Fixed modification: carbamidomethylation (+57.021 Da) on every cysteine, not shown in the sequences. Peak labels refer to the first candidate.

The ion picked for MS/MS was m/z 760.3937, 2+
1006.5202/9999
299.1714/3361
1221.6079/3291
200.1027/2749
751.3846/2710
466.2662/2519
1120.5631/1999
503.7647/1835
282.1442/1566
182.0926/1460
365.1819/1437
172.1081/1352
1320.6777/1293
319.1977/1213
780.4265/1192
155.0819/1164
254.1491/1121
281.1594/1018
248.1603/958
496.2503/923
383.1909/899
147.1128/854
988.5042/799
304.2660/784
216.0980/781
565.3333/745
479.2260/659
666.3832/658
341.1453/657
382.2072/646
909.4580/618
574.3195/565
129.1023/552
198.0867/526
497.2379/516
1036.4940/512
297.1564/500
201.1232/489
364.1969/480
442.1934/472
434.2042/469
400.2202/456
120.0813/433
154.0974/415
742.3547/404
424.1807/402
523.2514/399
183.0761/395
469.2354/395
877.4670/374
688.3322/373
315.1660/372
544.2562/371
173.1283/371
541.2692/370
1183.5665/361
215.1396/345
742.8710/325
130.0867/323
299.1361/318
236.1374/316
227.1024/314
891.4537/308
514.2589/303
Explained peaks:
| m/z | ion |
|---|---|
| 1006.5202 | y9 |
| 299.1714 | b3 |
| 1221.6079 | y11 |
| 200.1027 | b2 |
| 751.3846 | precursor-H2O^2+ |
| 466.2662 | y4 |
| 1120.5631 | y10 |
| 503.7647 | y9^2+ |
| 282.1442 | b3-NH3 |
| 182.0926 | b2-H2O |
| 172.1081 | a2 |
| 1320.6777 | y12 |
| 319.1977 | y3 |
| 780.4265 | y7 |
| 281.1594 | b3-H2O |
| 248.1603 | y2 |
| 496.2503 | b5-H2O |
| 383.1909 | b4-NH3 |
| 147.1128 | y1 |
| 988.5042 | y9-H2O |
| 216.0980 | int. TN |
| 565.3333 | y5 |
| 666.3832 | y6 |
| 341.1453 | int. NPE |
| 382.2072 | b4-H2O |
| 129.1023 | y1-H2O |
| 198.0867 | int. TN-H2O |
| 497.2379 | b5-NH3 |
| 297.1564 | int. VTN-H2O |
| 201.1232 | int. VT |
| 442.1934 | int. TNPE |
| 400.2202 | b4 |
| 120.0813 | Imm-F |
| 183.0761 | b2-NH3 |
| 688.3322 | int. PENTVF |
| 315.1660 | int. VTN |
| 173.1283 | int. VT-CO |
| 1183.5665 | b11-H2O |
| 130.0867 | y1-NH3 |
| 227.1024 | int. PE |
| 891.4537 | y8-H2O |
| 514.2589 | b5 |
Suggested sequence: QAVTNPENTVFATK
Conf.: 99%
Alternative assignments: none
Modifications: none | Theoretical neutral mass: 1518.7678 Da | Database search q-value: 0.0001 | Taxon: Toxoplasma gondii | Order taken from the database: Q1-A2, P6-E7

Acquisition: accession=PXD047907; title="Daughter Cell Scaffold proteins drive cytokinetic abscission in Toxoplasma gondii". Sample source (organism): Toxoplasma gondii GT1. The sample: material: tachyzoites. Cleaved with trypsin. The instrument used was Q Exactive.